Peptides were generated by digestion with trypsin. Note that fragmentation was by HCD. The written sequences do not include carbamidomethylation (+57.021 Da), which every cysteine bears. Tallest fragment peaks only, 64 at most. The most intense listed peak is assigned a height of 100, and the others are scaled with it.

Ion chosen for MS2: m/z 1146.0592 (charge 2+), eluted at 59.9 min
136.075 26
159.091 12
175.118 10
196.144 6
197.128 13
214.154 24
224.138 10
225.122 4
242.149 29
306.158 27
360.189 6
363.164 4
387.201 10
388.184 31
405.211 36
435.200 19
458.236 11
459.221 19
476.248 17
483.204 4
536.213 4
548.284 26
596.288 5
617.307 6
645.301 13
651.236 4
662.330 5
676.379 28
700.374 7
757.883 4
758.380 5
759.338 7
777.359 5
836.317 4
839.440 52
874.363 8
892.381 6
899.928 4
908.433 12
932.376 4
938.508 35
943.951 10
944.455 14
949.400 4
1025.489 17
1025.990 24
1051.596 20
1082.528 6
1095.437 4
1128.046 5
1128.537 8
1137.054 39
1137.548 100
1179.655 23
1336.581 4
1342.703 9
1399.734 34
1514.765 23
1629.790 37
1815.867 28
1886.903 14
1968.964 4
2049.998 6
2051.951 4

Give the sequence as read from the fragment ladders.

Given a precursor m/z of 1146.0592 and a charge of 2+, the neutral mass equals 2290.104 Da.

Reading the y ions from the C-terminus, with water plus a proton (19.018) as the start:
y1 175.118: +156.100 = R
y2 306.158: +131.040 = M
y3 435.200: +129.042 = E
y4 548.284: +113.084 = L/I
y5 676.379: +128.095 = K
y6 839.440: +163.061 = Y
y7 938.508: +99.068 = V
y8 1051.596: +113.088 = L/I
y9 1179.655: +128.059 = Q
y10 1342.703: +163.048 = Y
y11 1399.734: +57.031 = G
y12 1514.765: +115.031 = D
y13 1629.790: +115.025 = D
y14 1815.867: +186.077 = W
y15 1886.903: +71.036 = A
From: last y ion; to: whole peptide (MH+); difference: 404.21 = residues not identified by this step

Reading from the N-terminal end, the b series starts at a proton (1.007):
b2 242.149: +241.142 = perhaps L/I + Q (order unknown)
b3 405.211: +163.062 = Y
b4 476.248: +71.037 = A
b5 662.330: +186.082 = W
b6 777.359: +115.029 = D
b7 892.381: +115.022 = D
b8 949.400: +57.019 = G

What the steps support is {241.142}YAWDDGYQLVYKLEMR; they leave the rest open. L = Leu or Ile.

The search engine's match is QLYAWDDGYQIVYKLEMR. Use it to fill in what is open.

241.142: QL, 241.143 by calculation
Whole peptide: calculated 2290.109 Da, measured 2290.104.

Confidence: 99%
Assignments:
136.075	immonium Y
159.091	immonium W
175.118	y1
214.154	a2
224.138	b2-H2O
225.122	b2-NH3
242.149	b2
306.158	y2
387.201	b3-H2O
388.184	b3-NH3
405.211	b3
435.200	y3
458.236	b4-H2O
459.221	b4-NH3
476.248	b4
536.213	internal YAWD
548.284	y4
645.301	b5-NH3
662.330	b5
676.379	y5
700.374	y11++
757.883	y12++
758.380	y12++ M+1
759.338	b6-H2O
777.359	b6
839.440	y6
874.363	b7-H2O
892.381	b7
899.928	y14-NH3++
908.433	y14++
932.376	b8-NH3
938.508	y7
943.951	y15++
944.455	y15++ M+1
949.400	b8
1025.489	y16++
1025.990	y16++ M+1
1051.596	y8
1095.437	b9-NH3
1137.054	prec-H2O++
1137.548	prec-NH3++
1179.655	y9
1336.581	b11-NH3
1342.703	y10
1399.734	y11
1514.765	y12
1629.790	y13
1815.867	y14
1886.903	y15